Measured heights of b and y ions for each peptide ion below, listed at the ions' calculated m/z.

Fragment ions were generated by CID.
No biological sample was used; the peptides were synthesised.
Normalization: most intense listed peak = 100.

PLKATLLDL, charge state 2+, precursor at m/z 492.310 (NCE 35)
426.7631; 100.0 b8++ / 737.4920; 36.0 b7 / 247.1288; 19.1 y2 / 773.4767; 17.1 y7 / 624.4079; 10.0 b6
852.5189; 9.1 b8 / 360.2129; 7.1 y3 / 369.2496; 5.7 b7++ / 211.1441; 5.0 b2 / 886.5608; 3.5 y8
339.2391; 3.2 b3 / 511.3239; 3.1 b5 / 473.2970; 3.0 y4 / 410.2762; 2.0 b4 / 645.3818; 1.9 y6
312.7076; 1.1 b6++ / 574.3447; 1.0 y5 / 256.1656; 0.1 b5++ / 387.2420; 0.1 y7++

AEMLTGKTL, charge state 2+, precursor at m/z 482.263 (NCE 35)
519.3137; 100.0 y5 / 418.2660; 80.1 y4 / 763.4382; 77.7 y7 / 832.4233; 56.3 b8 / 632.3978; 52.5 y6
731.3756; 52.1 b7 / 445.2115; 51.2 b4 / 546.2592; 44.8 b5 / 201.0870; 44.4 b2 / 332.1275; 40.7 b3
233.1496; 36.7 y2 / 382.2227; 28.7 y7++ / 416.7153; 19.4 b8++ / 603.2807; 8.2 b6 / 361.2445; 6.6 y3
260.1605; 2.4 y5++ / 366.1915; 1.0 b7++ / 316.7025; 0.6 y6++ / 892.4808; 0.6 y8

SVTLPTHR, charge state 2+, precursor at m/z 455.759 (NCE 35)
510.2783; 100.0 y4 / 288.1554; 84.2 b3 / 724.4100; 38.9 y6 / 362.7086; 37.5 y6++ / 187.1077; 15.5 b2
623.3624; 14.2 y5 / 255.6428; 7.9 y4++ / 401.2395; 6.8 b4 / 175.1190; 5.1 y1 / 312.1779; 4.9 y2
312.1848; 4.9 y5++ / 412.2429; 3.9 y7++ / 413.2256; 3.4 y3 / 736.3988; 3.2 b7 / 599.3399; 0.6 b6
498.2922; 0.5 b5 / 823.4785; 0.2 y7

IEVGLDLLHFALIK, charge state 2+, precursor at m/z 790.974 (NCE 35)
669.9108; 100.0 y12++ / 1069.6405; 38.2 y9 / 728.4454; 34.1 y6 / 620.3766; 25.0 y11++ / 841.5294; 21.3 y7
1239.7460; 19.6 y11 / 954.6135; 17.8 y8 / 591.3865; 17.2 y5 / 1321.7515; 15.5 b12 / 1434.8356; 14.1 b13
1338.8143; 12.7 y12 / 734.4321; 12.2 y13++ / 990.5618; 11.8 b9 / 1208.6674; 11.7 b11 / 740.4189; 9.2 b7
1182.7245; 8.7 y10 / 1137.6302; 7.8 b10 / 853.5029; 7.5 b8 / 627.3348; 6.8 b6 / 444.3181; 6.6 y4
243.1339; 5.2 b2 / 661.3793; 4.7 b12++ / 373.2809; 3.8 y3 / 512.3079; 3.4 b5 / 399.2238; 2.9 b4
604.8373; 2.8 b11++ / 260.1969; 2.3 y2 / 342.2024; 2.0 b3 / 535.3239; 1.4 y9++ / 477.8104; 1.1 y8++
717.9214; 1.0 b13++ / 569.3188; 0.8 b10++ / 1467.8569; 0.3 y13 / 421.2683; 0.2 y7++

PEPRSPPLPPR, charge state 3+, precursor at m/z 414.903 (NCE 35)
508.8036; 100.0 y9++ / 227.1026; 11.0 b2 / 369.2245; 10.0 y3 / 381.2007; 5.2 b7++ / 573.3250; 4.1 y10++
437.7427; 3.2 b8++ / 332.6743; 2.0 b6++ / 579.3613; 2.0 y5 / 338.7107; 1.3 y6++ / 324.1554; 1.1 b3
482.3085; 1.1 y4 / 284.1479; 1.0 b5++ / 185.1159; 0.9 y3++ / 676.4141; 0.7 y6 / 272.1717; 0.7 y2
567.2885; 0.6 b5 / 175.1190; 0.6 y1 / 240.6319; 0.5 b4++ / 486.2691; 0.4 b9++ / 874.4781; 0.4 b8
460.2773; 0.4 y8++ / 382.2267; 0.3 y7++ / 763.4461; 0.3 y7 / 290.1843; 0.2 y5++ / 664.3413; 0.2 b6
480.2565; 0.1 b4 / 241.6579; 0.1 y4++

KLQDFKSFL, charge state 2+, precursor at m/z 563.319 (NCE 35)
497.7715; 100.0 b8++ / 485.2718; 78.5 b4 / 760.4352; 70.8 b6 / 641.3657; 68.2 y5 / 997.5353; 49.6 y8
884.4512; 32.1 y7 / 632.3402; 31.9 b5 / 279.1703; 29.6 y2 / 756.3926; 26.1 y6 / 847.4672; 18.3 b7
494.2973; 18.1 y4 / 366.2024; 10.9 y3 / 242.1863; 10.8 b2 / 370.2449; 10.7 b3 / 499.2713; 10.5 y8++
994.5356; 9.5 b8 / 424.2372; 7.8 b7++ / 442.7292; 6.8 y7++ / 243.1396; 4.0 b4++ / 321.1865; 2.2 y5++
380.7213; 1.9 b6++

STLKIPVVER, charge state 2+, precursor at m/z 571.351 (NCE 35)
599.3511; 100.0 y5 / 712.4352; 45.0 y6 / 543.3501; 35.1 b5 / 840.5302; 11.5 y7 / 477.3108; 8.6 y8++
430.2660; 8.6 b4 / 420.7687; 4.6 y7++ / 967.5823; 2.4 b9 / 527.8346; 2.4 y9++ / 953.6143; 2.3 y8
175.1190; 1.9 y1 / 302.1711; 1.7 b3 / 403.2299; 1.3 y3 / 502.2984; 1.2 y4 / 356.7213; 1.0 y6++
304.1616; 0.8 y2 / 838.5397; 0.7 b8 / 739.4713; 0.7 b7 / 189.0870; 0.6 b2 / 484.2948; 0.6 b9++
300.1792; 0.5 y5++ / 640.4028; 0.4 b6 / 272.1787; 0.2 b5++ / 320.7050; 0.1 b6++ / 370.2393; 0.1 b7++
1054.6619; 0.1 y9

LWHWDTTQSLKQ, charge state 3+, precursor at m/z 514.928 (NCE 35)
475.2875; 100.0 y4 / 603.3461; 62.2 y5 / 470.7192; 36.0 b7++ / 534.7485; 32.6 b8++ / 698.8541; 19.6 b11++
388.2554; 19.3 y3 / 578.2645; 15.8 b9++ / 302.1767; 15.0 y5++ / 352.7005; 13.5 y6++ / 839.3835; 13.4 b6
275.1714; 11.4 y2 / 738.3358; 9.8 b5 / 940.4312; 8.6 b7 / 622.3069; 8.3 y10++ / 420.1954; 8.3 b6++
437.2296; 7.5 b3 / 369.6715; 7.3 b5++ / 403.2243; 7.0 y7++ / 704.3937; 6.9 y6 / 715.3466; 6.9 y11++
634.8066; 6.5 b10++ / 300.1707; 5.5 b2 / 1268.6058; 5.3 b10 / 553.7775; 4.9 y9++ / 460.7378; 4.9 y8++
623.3089; 3.9 b4 / 312.1581; 2.2 b4++ / 238.1474; 2.1 y4++ / 147.0764; 2.1 y1 / 805.4414; 1.8 y7
1068.4897; 1.6 b8 / 920.4683; 0.9 y8 / 1155.5217; 0.7 b9 / 219.1184; 0.3 b3++ / 1106.5476; 0.1 y9

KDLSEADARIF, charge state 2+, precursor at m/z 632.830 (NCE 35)
506.3085; 100.0 y4 / 759.3519; 66.6 b7 / 1136.5582; 39.8 y10 / 908.4472; 33.1 y8 / 493.7487; 28.1 b9++
550.2908; 25.7 b10++ / 1021.5313; 25.3 y9 / 692.3726; 24.7 y6 / 821.4152; 17.2 y7 / 621.3355; 11.9 y5
573.2878; 8.0 b5 / 357.2133; 6.5 b3 / 244.1292; 5.3 b2 / 435.2714; 3.9 y3 / 644.3250; 2.8 b6
444.2453; 2.7 b4 / 986.4902; 2.5 b9 / 830.3890; 2.3 b8 / 279.1703; 2.3 y2 / 1099.5742; 0.5 b10
380.1796; 0.4 b7++ / 311.1714; 0.4 y5++ / 454.7273; 0.4 y8++ / 415.6982; 0.3 b8++ / 411.2112; 0.2 y7++
511.2693; 0.2 y9++ / 287.1476; 0.1 b5++

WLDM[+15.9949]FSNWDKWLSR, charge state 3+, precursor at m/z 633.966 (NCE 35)
800.8643; 100.0 y12++ / 857.4063; 22.0 y13++ / 743.3508; 11.5 y11++ / 669.8331; 9.9 y10++ / 670.2924; 9.9 b10++
596.2989; 7.5 y9++ / 561.3143; 5.0 y4 / 300.1707; 4.8 b2 / 552.7829; 3.7 y8++ / 375.2350; 3.3 y3
345.2083; 3.2 y5++ / 495.7614; 2.8 y7++ / 562.2330; 2.5 b4 / 402.7218; 1.7 y6++ / 689.4093; 1.4 y5
262.1510; 1.4 y2 / 415.1976; 1.1 b3 / 1211.4827; 0.8 b9 / 709.3014; 0.8 b5 / 804.4363; 0.8 y6
863.3901; 0.7 b13++ / 796.3334; 0.5 b6 / 763.3321; 0.5 b11++ / 990.5156; 0.3 y7 / 1096.4557; 0.3 b8
1191.5906; 0.3 y9 / 1104.5585; 0.3 y8 / 1339.5776; 0.2 b10 / 910.3763; 0.2 b7 / 281.1608; 0.2 y4++
1338.6589; 0.1 y10 / 188.1212; 0.1 y3++ / 1525.6569; 0.1 b11

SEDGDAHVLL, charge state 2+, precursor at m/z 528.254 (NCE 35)
839.4258; 100.0 y8 / 462.7065; 79.5 b9++ / 924.4058; 48.6 b9 / 217.0819; 36.7 b2 / 811.3217; 21.3 b8
724.3988; 20.4 y7 / 552.3504; 11.3 y5 / 332.1089; 11.3 b3 / 504.1573; 9.0 b5 / 245.1860; 8.7 y2
406.1645; 8.1 b8++ / 481.3133; 7.2 y4 / 712.2533; 6.0 b7 / 667.3774; 5.3 y6 / 484.7378; 2.7 y9++
420.2165; 2.6 y8++ / 575.1943; 2.5 b6 / 389.1303; 2.3 b4 / 344.2544; 1.8 y3 / 334.1923; 0.6 y6++
968.4683; 0.4 y9

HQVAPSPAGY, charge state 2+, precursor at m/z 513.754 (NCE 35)
407.1925; 100.0 y4 / 620.3151; 98.9 b6 / 436.2303; 66.2 b4 / 591.2773; 58.2 y6 / 788.4050; 51.4 b8
845.4265; 47.0 b9 / 423.2169; 34.0 b9++ / 239.1026; 28.5 y2 / 182.0812; 25.1 y1 / 662.3144; 17.7 y7
365.1932; 17.0 b3 / 394.7061; 11.9 b8++ / 533.2831; 3.8 b5 / 494.2245; 3.7 y5 / 359.1876; 3.7 b7++
266.1248; 2.2 b2 / 310.1397; 1.2 y3 / 717.3679; 1.0 b7 / 761.3828; 0.8 y8 / 267.1452; 0.4 b5++
889.4414; 0.2 y9

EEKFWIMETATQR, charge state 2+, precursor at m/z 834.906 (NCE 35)
1135.5564; 100.0 y9 / 949.4772; 85.2 y8 / 705.3526; 70.8 y6 / 705.8635; 70.8 y11++ / 576.3100; 55.2 y5
1282.6249; 46.1 y10 / 770.3848; 37.9 y12++ / 534.2559; 25.4 b4 / 720.3351; 21.7 b5 / 475.2422; 18.1 y8++
475.2623; 18.1 y4 / 404.2252; 15.4 y3 / 964.4597; 9.4 b7 / 387.1874; 7.7 b3 / 1093.5023; 7.3 b8
1194.5499; 6.3 b9 / 1265.5870; 5.0 b10 / 303.1775; 3.9 y2 / 641.8161; 3.5 y10++ / 597.7786; 3.1 b9++
1494.6934; 2.7 b12 / 633.2972; 2.3 b10++ / 1366.6348; 2.3 b11 / 1410.7198; 2.2 y11 / 683.8210; 1.8 b11++
547.2548; 1.6 b8++ / 353.1799; 1.4 y6++ / 568.2819; 1.4 y9++ / 259.0925; 1.3 b2 / 417.2133; 0.9 b6++

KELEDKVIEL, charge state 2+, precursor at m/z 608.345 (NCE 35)
955.5459; 100.0 b8 / 542.7979; 81.9 b9++ / 1087.5881; 41.8 y9 / 842.4618; 37.1 b7 / 958.5455; 36.0 y8
478.2766; 22.7 b8++ / 615.2985; 18.2 b5 / 716.4189; 17.3 y6 / 743.3934; 16.7 b6 / 500.2715; 15.7 b4
845.4615; 14.1 y7 / 261.1445; 12.7 y2 / 601.3920; 12.2 y5 / 371.2289; 11.8 b3 / 374.2286; 9.4 y3
258.1448; 7.1 b2 / 372.2003; 6.9 b6++ / 473.2970; 5.5 y4 / 1084.5885; 5.0 b9 / 421.7346; 3.3 b7++
544.2977; 2.7 y9++ / 423.2344; 0.7 y7++ / 308.1529; 0.3 b5++ / 301.1996; 0.2 y5++